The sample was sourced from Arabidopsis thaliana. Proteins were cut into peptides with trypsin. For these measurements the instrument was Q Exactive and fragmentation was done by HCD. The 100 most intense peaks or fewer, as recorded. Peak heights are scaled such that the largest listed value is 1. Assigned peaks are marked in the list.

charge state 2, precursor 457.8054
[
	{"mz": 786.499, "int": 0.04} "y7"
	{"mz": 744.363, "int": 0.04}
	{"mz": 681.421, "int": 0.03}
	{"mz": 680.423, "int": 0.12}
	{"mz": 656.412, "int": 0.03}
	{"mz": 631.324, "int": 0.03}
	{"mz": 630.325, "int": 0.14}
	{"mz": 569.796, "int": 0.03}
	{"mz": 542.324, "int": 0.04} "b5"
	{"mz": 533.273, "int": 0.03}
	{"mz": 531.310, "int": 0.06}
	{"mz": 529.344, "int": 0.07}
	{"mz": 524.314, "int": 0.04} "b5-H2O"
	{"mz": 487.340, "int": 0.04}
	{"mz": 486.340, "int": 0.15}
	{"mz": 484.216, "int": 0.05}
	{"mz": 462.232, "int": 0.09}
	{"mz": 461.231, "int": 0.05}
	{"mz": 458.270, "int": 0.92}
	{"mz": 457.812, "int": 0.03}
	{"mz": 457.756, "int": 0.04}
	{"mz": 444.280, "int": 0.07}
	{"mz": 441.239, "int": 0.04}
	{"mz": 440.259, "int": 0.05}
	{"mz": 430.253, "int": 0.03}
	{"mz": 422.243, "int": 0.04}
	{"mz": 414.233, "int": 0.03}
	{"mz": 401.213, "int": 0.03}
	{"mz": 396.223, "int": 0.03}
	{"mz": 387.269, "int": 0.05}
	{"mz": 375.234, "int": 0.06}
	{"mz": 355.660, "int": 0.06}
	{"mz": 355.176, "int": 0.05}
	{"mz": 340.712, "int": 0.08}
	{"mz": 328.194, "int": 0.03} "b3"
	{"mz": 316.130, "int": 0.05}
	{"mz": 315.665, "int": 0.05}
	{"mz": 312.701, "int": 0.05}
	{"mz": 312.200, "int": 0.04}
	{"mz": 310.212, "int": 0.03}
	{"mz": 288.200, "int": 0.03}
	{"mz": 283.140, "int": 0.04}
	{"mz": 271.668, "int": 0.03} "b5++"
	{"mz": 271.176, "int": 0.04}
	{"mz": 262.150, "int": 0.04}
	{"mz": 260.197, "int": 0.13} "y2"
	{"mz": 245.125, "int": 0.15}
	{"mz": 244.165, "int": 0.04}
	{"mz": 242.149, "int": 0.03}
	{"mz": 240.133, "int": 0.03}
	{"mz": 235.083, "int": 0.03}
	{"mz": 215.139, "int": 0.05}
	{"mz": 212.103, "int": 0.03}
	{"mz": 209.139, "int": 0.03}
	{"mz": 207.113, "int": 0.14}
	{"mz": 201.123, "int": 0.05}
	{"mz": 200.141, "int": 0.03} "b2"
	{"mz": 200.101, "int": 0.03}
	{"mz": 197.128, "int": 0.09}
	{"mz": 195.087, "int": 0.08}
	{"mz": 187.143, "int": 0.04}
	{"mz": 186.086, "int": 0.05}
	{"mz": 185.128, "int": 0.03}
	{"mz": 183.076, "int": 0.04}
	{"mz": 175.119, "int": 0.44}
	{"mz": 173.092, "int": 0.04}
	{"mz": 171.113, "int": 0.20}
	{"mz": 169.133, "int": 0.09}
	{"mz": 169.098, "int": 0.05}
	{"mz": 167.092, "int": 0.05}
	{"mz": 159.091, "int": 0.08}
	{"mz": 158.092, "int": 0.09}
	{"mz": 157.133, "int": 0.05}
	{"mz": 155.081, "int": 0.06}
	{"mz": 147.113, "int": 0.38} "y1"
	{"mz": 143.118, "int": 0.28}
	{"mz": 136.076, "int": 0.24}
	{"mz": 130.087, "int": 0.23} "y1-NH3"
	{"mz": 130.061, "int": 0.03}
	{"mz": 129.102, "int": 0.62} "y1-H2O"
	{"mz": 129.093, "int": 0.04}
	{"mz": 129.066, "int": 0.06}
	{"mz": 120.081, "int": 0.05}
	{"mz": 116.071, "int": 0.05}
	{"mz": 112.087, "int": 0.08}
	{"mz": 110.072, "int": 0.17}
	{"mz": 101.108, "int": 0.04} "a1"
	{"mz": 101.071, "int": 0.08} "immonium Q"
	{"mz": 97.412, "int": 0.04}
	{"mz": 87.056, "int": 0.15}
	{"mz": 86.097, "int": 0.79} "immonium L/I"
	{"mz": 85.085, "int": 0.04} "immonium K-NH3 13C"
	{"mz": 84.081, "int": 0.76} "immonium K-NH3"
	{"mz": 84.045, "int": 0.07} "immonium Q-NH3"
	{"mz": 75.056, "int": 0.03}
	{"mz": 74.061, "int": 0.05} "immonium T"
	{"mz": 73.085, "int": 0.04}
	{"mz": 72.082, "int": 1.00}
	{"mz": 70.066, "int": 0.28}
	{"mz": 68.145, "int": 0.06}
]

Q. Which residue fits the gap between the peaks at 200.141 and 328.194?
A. Subtraction gives 128.053, which matches the residue mass of glutamine (Q) (128.059).

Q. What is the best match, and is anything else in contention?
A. KAQLTILK
Match confidence: 98%

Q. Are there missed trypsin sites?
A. After K1; 1 in total.